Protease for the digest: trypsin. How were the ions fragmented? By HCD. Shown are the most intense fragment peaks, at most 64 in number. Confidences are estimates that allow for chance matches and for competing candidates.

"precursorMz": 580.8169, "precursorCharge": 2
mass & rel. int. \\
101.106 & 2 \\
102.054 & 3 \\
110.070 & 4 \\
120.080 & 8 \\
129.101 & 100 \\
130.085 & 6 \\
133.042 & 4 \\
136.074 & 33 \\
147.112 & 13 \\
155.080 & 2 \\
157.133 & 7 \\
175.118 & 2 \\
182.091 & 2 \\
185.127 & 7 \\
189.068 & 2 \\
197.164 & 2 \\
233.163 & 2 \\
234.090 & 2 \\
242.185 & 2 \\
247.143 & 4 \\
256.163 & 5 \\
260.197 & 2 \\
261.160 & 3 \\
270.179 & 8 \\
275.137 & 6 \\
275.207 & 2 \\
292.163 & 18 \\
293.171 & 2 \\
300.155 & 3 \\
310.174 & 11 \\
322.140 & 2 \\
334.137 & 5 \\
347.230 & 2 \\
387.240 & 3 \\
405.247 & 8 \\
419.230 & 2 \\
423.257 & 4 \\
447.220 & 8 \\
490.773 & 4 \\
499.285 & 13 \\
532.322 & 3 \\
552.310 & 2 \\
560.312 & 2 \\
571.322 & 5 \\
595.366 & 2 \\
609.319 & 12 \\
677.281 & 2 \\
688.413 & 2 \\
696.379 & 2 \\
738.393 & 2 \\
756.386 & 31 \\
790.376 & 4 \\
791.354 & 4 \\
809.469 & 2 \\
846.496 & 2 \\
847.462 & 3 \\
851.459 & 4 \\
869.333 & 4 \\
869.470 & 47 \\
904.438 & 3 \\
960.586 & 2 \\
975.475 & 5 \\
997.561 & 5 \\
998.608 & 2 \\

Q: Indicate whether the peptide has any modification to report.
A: No, none to report.

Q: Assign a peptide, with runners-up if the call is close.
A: YKLFGELYK [99%]

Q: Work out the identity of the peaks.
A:
129.10	y(1)-H2O+
869.47	y(7)+
136.07	imm. Y
756.39	y(6)+
292.16	b(2)+
147.11	y(1)+
499.29	y(8)++
609.32	y(5)+
310.17	y(2)+
120.08	imm. F
447.22	internal LFGE
405.25	b(3)+
275.14	b(2)-NH3+
130.09	y(1)-NH3+
997.56	y(8)+
334.14	internal FGE
423.26	y(3)+
490.77	y(8)-NH3++
851.46	b(7)+
300.16	internal GEL
387.24	b(3)-H2O+
102.05	imm. E
242.19	internal KL
552.31	b(4)+
101.11	imm. K

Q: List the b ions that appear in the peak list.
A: b2, b3, b4 and b7.